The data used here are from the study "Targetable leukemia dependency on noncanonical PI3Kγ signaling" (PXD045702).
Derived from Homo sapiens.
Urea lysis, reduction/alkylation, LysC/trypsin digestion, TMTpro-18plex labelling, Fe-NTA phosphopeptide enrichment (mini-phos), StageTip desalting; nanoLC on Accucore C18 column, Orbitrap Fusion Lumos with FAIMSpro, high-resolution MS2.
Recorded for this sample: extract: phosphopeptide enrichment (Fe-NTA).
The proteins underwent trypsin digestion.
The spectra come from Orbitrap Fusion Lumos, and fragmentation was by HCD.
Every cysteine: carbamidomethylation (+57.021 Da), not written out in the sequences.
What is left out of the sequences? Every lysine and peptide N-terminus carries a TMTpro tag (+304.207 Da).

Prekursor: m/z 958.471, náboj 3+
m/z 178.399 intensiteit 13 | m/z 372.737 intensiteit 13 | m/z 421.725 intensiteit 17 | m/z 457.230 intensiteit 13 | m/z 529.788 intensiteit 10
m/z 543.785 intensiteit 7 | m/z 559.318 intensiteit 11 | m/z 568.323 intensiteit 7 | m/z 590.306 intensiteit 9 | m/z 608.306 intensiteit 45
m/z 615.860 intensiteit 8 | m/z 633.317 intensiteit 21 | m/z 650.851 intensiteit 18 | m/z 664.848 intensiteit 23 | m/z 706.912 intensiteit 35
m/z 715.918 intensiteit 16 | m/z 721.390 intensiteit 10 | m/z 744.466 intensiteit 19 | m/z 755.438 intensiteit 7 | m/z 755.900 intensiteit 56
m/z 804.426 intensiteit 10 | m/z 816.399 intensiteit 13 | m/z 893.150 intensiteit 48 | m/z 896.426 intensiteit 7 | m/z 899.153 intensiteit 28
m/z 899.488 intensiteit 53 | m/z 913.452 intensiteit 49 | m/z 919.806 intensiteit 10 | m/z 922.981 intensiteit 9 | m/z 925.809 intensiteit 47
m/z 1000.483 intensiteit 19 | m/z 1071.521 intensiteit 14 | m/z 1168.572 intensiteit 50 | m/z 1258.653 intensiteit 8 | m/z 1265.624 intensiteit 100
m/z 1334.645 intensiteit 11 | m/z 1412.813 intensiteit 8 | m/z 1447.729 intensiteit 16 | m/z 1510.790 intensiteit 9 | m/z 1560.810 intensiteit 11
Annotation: 590.31 (y_5+), 816.40 (y_7+ +PE), 913.45 (y_8+ +P), 457.23 (y_8++), 1000.48 (y_9+ +S), 1071.52 (y_10+ +A), 1168.57 (y_11+ +P), 1265.62 (y_12+ +P), 633.32 (y_12++), 421.73 (b_4++), 543.79 (b_6++ +PF), 608.31 (b_7++ +E), 664.85 (b_8++ +I), 721.39 (b_9++ +I), 896.43 (y_8-NH3+), 1334.65 (y_13-H3PO4+), 1447.73 (y_14-H3PO4+), 1560.81 (y_15-H3PO4+), 744.47 (b_4-H3PO4+), 372.74 (b_4-H3PO4++), 559.32 (b_7-H3PO4++), 615.86 (b_8-H3PO4++), 1510.79 (b_10-H3PO4+), 755.90 (b_10-H3PO4++), 804.43 (b_11-H3PO4++), 925.81 (p-H3PO4+++)
Peptide call: LTRS(+79.97)PFEIIS(+79.97)PPASPPEMVGQR
Conf.: 0.95
Other candidates: LT(+79.97)RSPFEIIS(+79.97)PPASPPEMVGQR, 0.05
Theoretical neutral mass: 2872.3920 Da
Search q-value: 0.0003
Species: Homo sapiens
Neutral mass: 2872.391 Da